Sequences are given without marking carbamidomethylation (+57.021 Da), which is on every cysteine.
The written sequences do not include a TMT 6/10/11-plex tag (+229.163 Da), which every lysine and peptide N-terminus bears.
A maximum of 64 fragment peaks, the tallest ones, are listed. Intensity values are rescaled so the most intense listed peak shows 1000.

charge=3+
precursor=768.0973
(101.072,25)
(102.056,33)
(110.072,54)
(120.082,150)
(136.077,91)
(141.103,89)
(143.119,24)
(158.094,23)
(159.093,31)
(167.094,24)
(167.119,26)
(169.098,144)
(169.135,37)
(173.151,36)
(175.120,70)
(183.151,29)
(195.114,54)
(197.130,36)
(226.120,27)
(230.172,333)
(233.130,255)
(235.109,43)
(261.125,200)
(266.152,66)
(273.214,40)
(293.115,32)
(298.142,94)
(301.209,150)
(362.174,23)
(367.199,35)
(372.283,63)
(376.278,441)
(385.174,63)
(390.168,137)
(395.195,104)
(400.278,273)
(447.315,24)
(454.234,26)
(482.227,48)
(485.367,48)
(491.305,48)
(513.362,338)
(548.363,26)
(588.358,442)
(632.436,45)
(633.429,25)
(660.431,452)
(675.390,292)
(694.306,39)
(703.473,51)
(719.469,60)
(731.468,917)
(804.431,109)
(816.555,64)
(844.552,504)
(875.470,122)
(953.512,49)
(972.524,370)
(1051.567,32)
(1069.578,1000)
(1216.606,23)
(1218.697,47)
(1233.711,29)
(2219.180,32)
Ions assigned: 376.278 [y1 +K], 491.305 [y2 +D], 588.358 [y3 +P], 675.390 [y4 +S], 804.431 [y5 +E], 875.470 [y6 +A], 972.524 [y7 +P], 1069.578 [y8 +P], 301.209 [b1 +A], 400.278 [b2 +V], 513.362 [b3 +I], 660.431 [b4 +F], 731.468 [b5 +A], 844.552 [b6 +L], 1233.711 [b9 +PYE], 1051.567 [y8-H2O], 273.214 [a1], 372.283 [a2], 485.367 [a3], 632.436 [a4], 703.473 [a5], 816.555 [a6], 141.103 [PA-CO internal], 167.119 [PP-CO internal], 169.098 [PA internal], 195.114 [PP internal], 233.130 [PY-CO internal], 261.125 [PY internal], 266.152 [PPA internal], 293.115 [YE internal], 298.142 [PAE internal], 385.174 [PAES internal], 390.168 [PYE internal], 395.195 [EPPA internal], 482.227 [PPAES internal], 102.056 [immonium E], 120.082 [immonium F], 136.077 [immonium Y], 230.172 [tag ion]
Top hit: AVIFALPYEPPAESPDK
Probability: 99%
Mods: only the fixed ones | Calculated monoisotopic mass: 2301.2662 Da | Error: +1.7 ppm | Intensity explained: 90% | Bonds covered: 14 of 16 | Protein: Periplasmic nitrate reductase (napA, P39185) | Location: 697-713 | Taxon: Cupriavidus necator | Observed mass: 2301.270 Da | Residues the ladder does not order: P7-E9

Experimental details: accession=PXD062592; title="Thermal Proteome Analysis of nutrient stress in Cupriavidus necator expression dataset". Sample source (organism): Cupriavidus necator H16. Conditions of this sample: strain: H16; material: cells. The peptides come from proteins digested with trypsin. Spectra were acquired on Q Exactive. Charge deconvolution was applied to those fragments whose charge was readable.